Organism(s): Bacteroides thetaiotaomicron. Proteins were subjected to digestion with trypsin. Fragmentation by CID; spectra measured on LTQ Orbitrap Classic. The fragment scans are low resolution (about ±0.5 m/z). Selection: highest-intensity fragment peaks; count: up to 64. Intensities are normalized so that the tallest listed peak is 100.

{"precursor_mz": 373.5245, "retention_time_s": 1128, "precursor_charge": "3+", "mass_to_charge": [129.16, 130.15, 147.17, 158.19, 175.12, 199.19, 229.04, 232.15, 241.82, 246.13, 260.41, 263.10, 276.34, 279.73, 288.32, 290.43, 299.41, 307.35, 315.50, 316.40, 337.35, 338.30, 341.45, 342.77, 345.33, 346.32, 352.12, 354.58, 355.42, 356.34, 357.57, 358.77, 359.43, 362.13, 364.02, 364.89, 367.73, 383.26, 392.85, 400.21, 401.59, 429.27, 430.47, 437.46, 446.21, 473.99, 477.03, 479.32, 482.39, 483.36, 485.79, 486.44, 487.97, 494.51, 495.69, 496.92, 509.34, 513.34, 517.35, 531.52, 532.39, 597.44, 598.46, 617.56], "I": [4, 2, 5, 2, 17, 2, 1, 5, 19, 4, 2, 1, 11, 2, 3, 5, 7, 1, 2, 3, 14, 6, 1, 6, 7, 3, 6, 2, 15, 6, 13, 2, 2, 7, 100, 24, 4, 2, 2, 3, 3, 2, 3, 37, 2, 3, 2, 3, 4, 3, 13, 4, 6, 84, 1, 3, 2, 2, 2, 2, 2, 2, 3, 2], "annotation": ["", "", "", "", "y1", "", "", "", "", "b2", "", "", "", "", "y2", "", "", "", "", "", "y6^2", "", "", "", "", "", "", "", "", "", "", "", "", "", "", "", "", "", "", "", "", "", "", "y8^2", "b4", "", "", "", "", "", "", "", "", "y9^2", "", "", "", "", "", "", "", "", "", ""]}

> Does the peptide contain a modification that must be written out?
No reportable modification.

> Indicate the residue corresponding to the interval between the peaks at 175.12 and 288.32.
The gap is 113.20, which matches leucine or isoleucine (L/I), residue mass 113.08.

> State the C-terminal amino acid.
R = arginine.

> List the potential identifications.
- MNAEDKAALR (0.99)

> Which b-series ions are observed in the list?
b2 and b4.

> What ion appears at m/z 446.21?
m/z 446.21 is assigned as b4, that is, the first 4 residues (MNAE), charge 1+.

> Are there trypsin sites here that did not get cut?
1: after K6.

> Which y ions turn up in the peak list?
y1, y2, y6, y8 and y9.